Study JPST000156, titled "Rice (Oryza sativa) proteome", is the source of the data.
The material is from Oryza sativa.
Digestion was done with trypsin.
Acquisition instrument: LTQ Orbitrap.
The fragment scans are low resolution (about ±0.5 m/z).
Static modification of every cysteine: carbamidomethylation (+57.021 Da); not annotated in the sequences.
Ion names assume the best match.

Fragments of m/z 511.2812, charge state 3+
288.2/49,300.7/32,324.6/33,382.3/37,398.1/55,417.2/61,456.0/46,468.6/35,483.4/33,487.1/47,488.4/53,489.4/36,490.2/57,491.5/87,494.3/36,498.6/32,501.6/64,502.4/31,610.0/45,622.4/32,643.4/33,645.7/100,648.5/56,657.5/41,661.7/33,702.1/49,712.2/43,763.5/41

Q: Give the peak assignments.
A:
288.2,y2+
417.2,y3+
488.4,y4+
648.5,y5+
763.5,y6+
382.3,y6++
456.0,y7++
491.5,y8++

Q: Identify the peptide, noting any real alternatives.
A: LKPVIAFDCAEIR
How sure: near certain

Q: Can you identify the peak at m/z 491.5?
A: mz=491.5; ion=y8++; description=the last 8 residues (AFDCAEIR), charge 2+

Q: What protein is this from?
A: Os06g0644600 protein (Os06g0644600, A0A0P0WZ76), residues 374 to 386; it is shared, with other genes numbering 2.

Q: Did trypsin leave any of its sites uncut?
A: No, none.